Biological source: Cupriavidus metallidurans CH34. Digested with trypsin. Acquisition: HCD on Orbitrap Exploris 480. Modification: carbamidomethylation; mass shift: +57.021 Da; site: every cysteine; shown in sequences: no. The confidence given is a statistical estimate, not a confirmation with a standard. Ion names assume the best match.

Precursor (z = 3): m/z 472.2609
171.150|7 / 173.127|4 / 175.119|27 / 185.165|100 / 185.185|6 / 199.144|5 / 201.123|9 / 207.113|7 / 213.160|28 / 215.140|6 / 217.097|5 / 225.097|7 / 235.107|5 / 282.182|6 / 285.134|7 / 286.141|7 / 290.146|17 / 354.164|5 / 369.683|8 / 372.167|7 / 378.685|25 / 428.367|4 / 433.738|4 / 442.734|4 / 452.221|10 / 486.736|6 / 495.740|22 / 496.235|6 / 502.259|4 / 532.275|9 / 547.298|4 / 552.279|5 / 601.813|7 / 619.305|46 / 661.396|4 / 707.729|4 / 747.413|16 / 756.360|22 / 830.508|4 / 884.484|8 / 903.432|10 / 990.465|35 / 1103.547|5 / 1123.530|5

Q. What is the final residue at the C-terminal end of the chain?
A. Arginine (R)

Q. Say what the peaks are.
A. y1 +R 175.12 | y2 +D 290.15 | y4 +LE 532.28 | y5 +S 619.31 | y6 +H 756.36 | y6²⁺ 378.69 | y7 +F 903.43 | y7²⁺ 452.22 | y8 +S 990.47 | y8²⁺ 495.74 | y9 +I 1103.55 | y9²⁺ 552.28 | y10²⁺ +V 601.81 | b2 +LV 213.16 | y6-H2O²⁺ 369.68 | y8-H2O²⁺ 486.74 | a2 185.17 | int(VV-CO) 171.15 | int(IS-CO) 173.13 | int(VV) 199.14 | int(IS) 201.12 | int(SF-CO) 207.11 | int(SF-H2O) 217.10 | int(HS) 225.10 | int(SF) 235.11 | int(FH) 285.13 | int(SFH) 372.17

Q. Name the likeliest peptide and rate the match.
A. {"LVVISFHSLEDR": "high"}